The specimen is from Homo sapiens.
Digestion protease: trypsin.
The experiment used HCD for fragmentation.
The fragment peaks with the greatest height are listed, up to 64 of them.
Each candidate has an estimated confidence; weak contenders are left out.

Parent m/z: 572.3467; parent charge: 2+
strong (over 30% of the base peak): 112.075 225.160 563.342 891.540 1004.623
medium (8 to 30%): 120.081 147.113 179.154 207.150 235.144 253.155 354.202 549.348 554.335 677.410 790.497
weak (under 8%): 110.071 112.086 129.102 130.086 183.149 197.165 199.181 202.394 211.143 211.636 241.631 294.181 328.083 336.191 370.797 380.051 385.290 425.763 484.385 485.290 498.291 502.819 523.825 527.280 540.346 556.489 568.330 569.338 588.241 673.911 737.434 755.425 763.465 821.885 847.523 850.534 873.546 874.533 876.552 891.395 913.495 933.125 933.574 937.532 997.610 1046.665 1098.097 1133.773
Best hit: (ac)-PLTINRIFK - 0.99
Mods: acetylation on the N-terminus | Intensity explained: 73% | Backbone bonds with an ion: 7 of 8 | Protein match: Pro-interleukin-16 (IL16, Q14005) | Location: 1260-1268 | Order taken from the database: N5-R6
What each peak is: 891.540 is y7+, 112.075 is a1+, 1004.623 is y8+, 563.342 is precursor-H2O++, 225.160 is a2+, 790.497 is y6+, 253.155 is b2+, 235.144 is b2-H2O+, 677.410 is y5+, 120.081 is imm. F, 147.113 is y1+, 354.202 is b3+, 336.191 is b3-H2O+, 130.086 is y1-NH3+, 129.102 is y1-H2O+, 294.181 is y2+, 425.763 is b7++, 112.086 is imm. R-NH3, 502.819 is y8++, 737.434 is b6+